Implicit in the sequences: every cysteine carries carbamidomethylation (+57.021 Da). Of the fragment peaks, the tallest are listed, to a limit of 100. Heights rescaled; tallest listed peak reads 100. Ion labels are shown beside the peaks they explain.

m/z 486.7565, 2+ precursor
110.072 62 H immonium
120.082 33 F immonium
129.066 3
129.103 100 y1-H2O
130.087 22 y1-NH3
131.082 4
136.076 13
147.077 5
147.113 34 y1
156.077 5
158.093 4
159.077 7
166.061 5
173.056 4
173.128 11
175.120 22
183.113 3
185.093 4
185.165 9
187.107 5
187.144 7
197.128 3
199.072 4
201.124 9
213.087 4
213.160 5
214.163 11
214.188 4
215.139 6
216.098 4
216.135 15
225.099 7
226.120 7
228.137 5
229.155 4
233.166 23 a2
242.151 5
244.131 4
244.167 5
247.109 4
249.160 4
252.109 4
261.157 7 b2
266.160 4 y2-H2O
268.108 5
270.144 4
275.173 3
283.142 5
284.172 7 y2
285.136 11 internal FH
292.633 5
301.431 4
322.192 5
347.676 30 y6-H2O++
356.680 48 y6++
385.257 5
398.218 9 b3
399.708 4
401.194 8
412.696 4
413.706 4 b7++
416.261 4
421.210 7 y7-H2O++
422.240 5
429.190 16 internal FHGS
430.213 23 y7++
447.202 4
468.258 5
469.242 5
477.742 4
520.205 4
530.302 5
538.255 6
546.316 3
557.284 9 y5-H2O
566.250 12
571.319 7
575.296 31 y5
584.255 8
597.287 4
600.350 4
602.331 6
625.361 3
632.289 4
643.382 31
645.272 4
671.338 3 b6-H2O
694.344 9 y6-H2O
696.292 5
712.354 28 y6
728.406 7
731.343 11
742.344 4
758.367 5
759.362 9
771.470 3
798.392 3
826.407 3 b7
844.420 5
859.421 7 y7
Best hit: IFHGSFHK (0.98)
Elemental formula: C47H65N13O10
Calculated mass: 971.4977 Da
Intensity explained: 54%
Bonds covered: 5 of 7
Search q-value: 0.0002

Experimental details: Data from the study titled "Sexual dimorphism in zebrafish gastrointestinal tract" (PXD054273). The sample is from Danio rerio. The proteins had been digested by trypsin. Acquisition details: instrument Q Exactive HF, fragmentation HCD.